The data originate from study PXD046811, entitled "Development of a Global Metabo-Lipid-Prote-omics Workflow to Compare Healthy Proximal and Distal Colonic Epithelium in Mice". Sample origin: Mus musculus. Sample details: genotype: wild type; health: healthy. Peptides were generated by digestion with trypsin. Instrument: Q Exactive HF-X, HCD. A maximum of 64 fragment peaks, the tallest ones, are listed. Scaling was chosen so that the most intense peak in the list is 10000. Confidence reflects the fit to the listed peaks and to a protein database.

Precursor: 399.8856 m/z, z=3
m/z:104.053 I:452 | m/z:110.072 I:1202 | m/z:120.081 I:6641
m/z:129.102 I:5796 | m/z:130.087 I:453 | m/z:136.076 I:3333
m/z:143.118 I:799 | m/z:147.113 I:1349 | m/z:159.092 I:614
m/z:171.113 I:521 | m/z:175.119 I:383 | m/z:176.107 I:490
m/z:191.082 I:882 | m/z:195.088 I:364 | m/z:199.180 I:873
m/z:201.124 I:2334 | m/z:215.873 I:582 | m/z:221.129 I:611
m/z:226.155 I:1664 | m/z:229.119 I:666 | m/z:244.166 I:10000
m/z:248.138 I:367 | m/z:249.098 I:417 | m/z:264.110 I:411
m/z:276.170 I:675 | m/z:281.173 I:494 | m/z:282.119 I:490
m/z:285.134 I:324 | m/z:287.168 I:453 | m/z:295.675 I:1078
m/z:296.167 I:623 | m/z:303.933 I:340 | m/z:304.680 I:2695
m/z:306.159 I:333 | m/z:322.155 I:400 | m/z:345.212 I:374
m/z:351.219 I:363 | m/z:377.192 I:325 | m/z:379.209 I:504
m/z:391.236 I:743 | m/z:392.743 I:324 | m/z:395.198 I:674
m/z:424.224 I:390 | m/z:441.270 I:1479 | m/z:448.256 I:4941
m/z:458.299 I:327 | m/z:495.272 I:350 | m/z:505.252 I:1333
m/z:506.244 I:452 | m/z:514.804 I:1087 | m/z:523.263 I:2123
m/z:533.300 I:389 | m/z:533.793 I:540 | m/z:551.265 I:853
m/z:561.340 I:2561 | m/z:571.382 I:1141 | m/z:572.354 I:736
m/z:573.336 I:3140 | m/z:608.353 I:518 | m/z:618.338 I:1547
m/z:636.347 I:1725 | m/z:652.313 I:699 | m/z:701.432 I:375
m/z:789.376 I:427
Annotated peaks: 120.081 F immonium, 136.076 Y immonium, 573.336 y5, 276.170 y2, 159.092 W immonium, 322.155 a2, 175.119 y1, 701.432 y6, 351.219 y6^2
Putative peptide: YWFKPSITR (65%) or GHSLPQSVFPK at M+1 (15%)
More than one sequence is compatible with the scan.
Observed mass: 1196.635 Da
Another precursor seems to contribute: LQHGSILGFPK (3+, m/z 399.56): 147.113 y1, 244.166 y2, 379.209 b3, 391.236 y3, 448.256 y4, 523.263 b5, 561.340 y5, 636.347 b6